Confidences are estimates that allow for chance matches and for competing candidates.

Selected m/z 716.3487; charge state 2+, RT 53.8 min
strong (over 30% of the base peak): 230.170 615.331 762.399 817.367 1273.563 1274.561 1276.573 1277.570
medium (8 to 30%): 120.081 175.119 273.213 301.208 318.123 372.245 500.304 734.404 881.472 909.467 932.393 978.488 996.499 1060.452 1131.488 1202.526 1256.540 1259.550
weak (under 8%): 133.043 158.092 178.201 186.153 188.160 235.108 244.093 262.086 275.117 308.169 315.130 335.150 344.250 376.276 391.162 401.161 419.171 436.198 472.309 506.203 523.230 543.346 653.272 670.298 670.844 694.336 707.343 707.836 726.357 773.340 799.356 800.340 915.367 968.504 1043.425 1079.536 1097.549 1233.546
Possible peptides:
#1 [TMT6plex]-AAQDFFSTC[Carbamidomethyl]R (prob. 0.99)
Modified residues: a TMT 6/10/11-plex tag on the N-terminus and carbamidomethylation on C9
Formula: C59[13C]4H95N16[15N]O19S
Mass error: +0.9 ppm
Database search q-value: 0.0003
Protein match: Uroporphyrinogen decarboxylase (Urod, P70697)
Position in protein: 51-60
Measured neutral mass: 1430.683 Da
Peak annotations: 120.081 F immonium; 133.043 C(cam) immonium; 158.092 y1-17; 175.119 y1; 230.170 cleaved tag; 235.108 internal-FS; 244.093 internal-QD; 262.086 internal-TC[Carbamidomethyl]; 273.213 a1; 301.208 b1; 315.130 internal-AQD; 318.123 y2-17; 335.150 y2; 344.250 a2; 372.245 b2; 391.162 internal-QDF; 419.171 y3-17; 436.198 y3; 472.309 a3; 500.304 b3; 506.203 y4-17; 523.230 y4; 615.331 b4; 653.272 y5-17; 670.298 y5; 707.343 prec-18(2+); 707.836 prec-17(2+); 734.404 a5; 762.399 b5; 799.356 y6-18; 800.340 y6-17; 817.367 y6; 881.472 a6; 909.467 b6; 915.367 y7-17; 932.393 y7; 968.504 a7; 978.488 b7-18; 996.499 b7; 1043.425 y8-17; 1060.452 y8; 1079.536 b8-18; 1097.549 b8; 1131.488 y9

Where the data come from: Sample: Mus musculus. Sample details: run type: fraction series; material: liver; genotype: Hlcs floxed; time: 24 h fasted; tmt mix: eGFP-injected control and iCre-injected Hlcs liver knockout; fraction: 3. The protein sample was treated with trypsin for digestion. The instrument was Orbitrap Fusion Lumos, and the fragmentation method was HCD.